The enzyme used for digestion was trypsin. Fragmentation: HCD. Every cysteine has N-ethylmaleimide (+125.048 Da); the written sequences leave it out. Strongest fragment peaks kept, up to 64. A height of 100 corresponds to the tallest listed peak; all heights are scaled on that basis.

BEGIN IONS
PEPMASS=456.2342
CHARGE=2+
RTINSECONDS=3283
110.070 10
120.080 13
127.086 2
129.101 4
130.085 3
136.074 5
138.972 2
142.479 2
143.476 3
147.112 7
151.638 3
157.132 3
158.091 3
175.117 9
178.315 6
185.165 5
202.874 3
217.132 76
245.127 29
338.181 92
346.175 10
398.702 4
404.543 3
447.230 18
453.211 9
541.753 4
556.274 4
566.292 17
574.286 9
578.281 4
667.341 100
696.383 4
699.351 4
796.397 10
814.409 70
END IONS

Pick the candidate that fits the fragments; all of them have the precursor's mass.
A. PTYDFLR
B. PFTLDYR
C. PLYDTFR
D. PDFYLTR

Answer: B
Matching b and y ions: 2 for A, 9 for B, 2 for C and 2 for D.

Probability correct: 99%
Ions assigned: 120.08 (imm F) | 136.07 (imm Y) | 158.09 (y1-NH3) | 175.12 (y1) | 217.13 (a2) | 245.13 (b2) | 338.18 (y2) | 346.18 (b3) | 398.70 (y6-H2O^2) | 447.23 (precursor-H2O^2) | 453.21 (y3) | 556.27 (b5-H2O) | 566.29 (y4) | 574.29 (b5) | 667.34 (y5) | 796.40 (y6-H2O) | 814.41 (y6)